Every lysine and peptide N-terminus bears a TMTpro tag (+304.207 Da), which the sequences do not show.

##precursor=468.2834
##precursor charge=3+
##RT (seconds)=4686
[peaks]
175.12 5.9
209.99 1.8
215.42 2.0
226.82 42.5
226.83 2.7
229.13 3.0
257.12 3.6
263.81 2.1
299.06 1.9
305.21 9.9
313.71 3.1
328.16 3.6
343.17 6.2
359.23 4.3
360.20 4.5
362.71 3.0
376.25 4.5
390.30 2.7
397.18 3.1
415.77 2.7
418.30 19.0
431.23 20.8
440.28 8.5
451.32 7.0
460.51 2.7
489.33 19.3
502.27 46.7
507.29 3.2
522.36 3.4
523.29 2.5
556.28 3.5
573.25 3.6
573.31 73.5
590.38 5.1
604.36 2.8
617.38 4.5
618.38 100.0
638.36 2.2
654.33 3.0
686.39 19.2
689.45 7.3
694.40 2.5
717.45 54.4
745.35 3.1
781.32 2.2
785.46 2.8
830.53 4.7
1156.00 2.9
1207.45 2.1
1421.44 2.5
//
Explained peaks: y1 (175.12) | y2-NH3 (229.13) | internal-AAN (257.12) | tag ion (305.21) | internal-AAAN (328.16) | y3-NH3 (343.17) | y3 (360.20) | a1 (390.30) | b1 (418.30) | y4 (431.23) | b2 (489.33) | y5 (502.27) | y6-NH3 (556.28) | y6 (573.31) | a3 (590.38) | b3 (618.38) | y7 (686.39) | a4 (689.45) | b4 (717.45) | y8 (785.46) | b5 (830.53)
Plausible peptides: {"LAEVLAAANAR": "very high, 99%"}
Modifications: only the fixed ones | Molecular formula: C55[13C]7H108N16[15N]2O18 | Calculated monoisotopic mass: 1401.8265 Da | Cleavages seen: 9 of 10 | Measured neutral mass: 1401.828 Da | Order not fixed by the main ion series: N9-A10

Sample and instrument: Digested with trypsin. The peptides were measured on Orbitrap Fusion Lumos.